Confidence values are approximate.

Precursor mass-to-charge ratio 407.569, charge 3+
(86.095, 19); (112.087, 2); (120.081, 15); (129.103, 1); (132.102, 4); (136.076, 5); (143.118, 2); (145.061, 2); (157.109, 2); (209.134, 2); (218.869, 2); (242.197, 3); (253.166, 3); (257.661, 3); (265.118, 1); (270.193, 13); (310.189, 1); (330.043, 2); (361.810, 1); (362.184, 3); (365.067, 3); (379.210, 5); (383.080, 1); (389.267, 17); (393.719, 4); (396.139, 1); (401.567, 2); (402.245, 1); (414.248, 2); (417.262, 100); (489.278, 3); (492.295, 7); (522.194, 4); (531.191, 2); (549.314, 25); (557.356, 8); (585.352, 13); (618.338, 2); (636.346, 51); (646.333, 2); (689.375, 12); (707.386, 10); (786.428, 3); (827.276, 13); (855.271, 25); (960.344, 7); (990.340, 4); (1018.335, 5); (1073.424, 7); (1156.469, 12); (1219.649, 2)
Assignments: 379.21 -> y3, 492.30 -> y4, 549.31 -> y5, 636.35 -> y6, 707.39 -> y7, 270.19 -> b2, 417.26 -> b3, 209.13 -> b3++, 257.66 -> b4++, 585.35 -> b5, 362.18 -> y3-NH3, 618.34 -> y6-H2O, 689.38 -> y7-H2O, 786.43 -> y8-H2O, 393.72 -> y8-H2O++, 253.17 -> b2-NH3, 242.20 -> a2, 389.27 -> a3, 557.36 -> a5, 401.57 -> parent-H2O+++, 145.06 -> int SG, 414.25 -> int SGLR, 86.10 -> imm L/I, 112.09 -> imm R-NH3, 120.08 -> imm F
Sequences that fit:
- RLFPASGLRGF | confident
Modifications: none; Chemical formula: C57H89N17O13; Monoisotopic mass: 1219.6826 Da; Bond coverage: 7 of 10; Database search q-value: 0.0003; Species: Homo sapiens; Neutral mass: 1219.685 Da

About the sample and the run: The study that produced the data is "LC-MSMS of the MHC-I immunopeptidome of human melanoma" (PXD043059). Taxonomy: Homo sapiens. Experimental condition: extract: MHC class I immunoprecipitated peptides. Note that the peptides were measured with no protease digestion. The data come from orbitrap.